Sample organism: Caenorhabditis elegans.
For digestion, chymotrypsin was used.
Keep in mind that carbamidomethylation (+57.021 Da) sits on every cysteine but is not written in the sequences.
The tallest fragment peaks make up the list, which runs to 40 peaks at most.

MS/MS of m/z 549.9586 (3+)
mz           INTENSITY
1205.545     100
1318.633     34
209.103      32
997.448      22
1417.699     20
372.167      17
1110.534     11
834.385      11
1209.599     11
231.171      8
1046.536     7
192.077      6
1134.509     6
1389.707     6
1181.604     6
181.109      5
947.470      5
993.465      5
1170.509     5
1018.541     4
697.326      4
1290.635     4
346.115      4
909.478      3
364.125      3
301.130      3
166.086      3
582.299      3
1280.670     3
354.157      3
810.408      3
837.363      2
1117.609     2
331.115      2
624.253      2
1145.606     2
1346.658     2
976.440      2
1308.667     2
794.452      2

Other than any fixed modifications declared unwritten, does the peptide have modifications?
Modifications to report: none.

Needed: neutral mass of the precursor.
1646.854 Da, where the mass equals 3 times (m/z − 1.00728).

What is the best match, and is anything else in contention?
AHYHDNVRPDIVVL
Estimated probability: 99%

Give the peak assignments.
181.109 (a2), 209.103 (b2), 231.171 (y2), 301.130 (internal HY), 354.157 (b3-H2O), 372.167 (b3), 624.253 (b5), 837.363 (b7), 976.440 (b8-NH3), 993.465 (b8), 1205.545 (b10), 1290.635 (a11), 1318.633 (b11), 1389.707 (a12), 1417.699 (b12)

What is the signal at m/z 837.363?
At m/z 837.363: b7, corresponding to the first 7 residues (AHYHDNV), charge 1+.

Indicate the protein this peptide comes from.
Probable ornithine aminotransferase, mitochondrial (oatr-1, Q18040), residues 258 to 271.

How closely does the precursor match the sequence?
Calculated m/z 549.9582 implies an error of +0.7 ppm.

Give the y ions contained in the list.
y2.